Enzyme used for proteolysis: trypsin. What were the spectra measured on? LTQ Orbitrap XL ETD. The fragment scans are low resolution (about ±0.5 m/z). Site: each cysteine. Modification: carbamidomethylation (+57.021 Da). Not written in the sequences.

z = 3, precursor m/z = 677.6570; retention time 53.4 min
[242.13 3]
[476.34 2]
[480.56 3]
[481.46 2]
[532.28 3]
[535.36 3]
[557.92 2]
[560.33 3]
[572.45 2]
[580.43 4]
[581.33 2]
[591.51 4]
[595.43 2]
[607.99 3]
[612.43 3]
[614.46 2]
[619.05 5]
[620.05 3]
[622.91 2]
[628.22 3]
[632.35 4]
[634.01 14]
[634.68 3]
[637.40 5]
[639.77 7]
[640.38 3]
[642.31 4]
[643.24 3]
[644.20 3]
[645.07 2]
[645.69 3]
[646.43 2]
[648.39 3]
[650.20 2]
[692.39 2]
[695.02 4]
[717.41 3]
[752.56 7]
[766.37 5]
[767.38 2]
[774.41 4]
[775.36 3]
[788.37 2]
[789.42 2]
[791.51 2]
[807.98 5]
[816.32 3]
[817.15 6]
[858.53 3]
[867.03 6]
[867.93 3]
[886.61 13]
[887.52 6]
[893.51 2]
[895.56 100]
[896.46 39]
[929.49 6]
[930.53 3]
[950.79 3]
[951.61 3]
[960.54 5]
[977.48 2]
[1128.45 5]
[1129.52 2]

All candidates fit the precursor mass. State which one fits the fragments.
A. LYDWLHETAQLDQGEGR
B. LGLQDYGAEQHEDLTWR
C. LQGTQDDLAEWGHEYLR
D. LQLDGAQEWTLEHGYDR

C.

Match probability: 99%
What each peak is:
  717.41 y5
  774.41 y6 +G
  960.54 y7 +W
  637.40 y10²⁺ +LAE
  695.02 y11²⁺ +D
  752.56 y12²⁺ +D
  867.03 y14²⁺ +TQ
  895.56 y15²⁺ +G
  242.13 b2 +LQ
  886.61 y15-H2O²⁺
  634.01 y16-H2O³⁺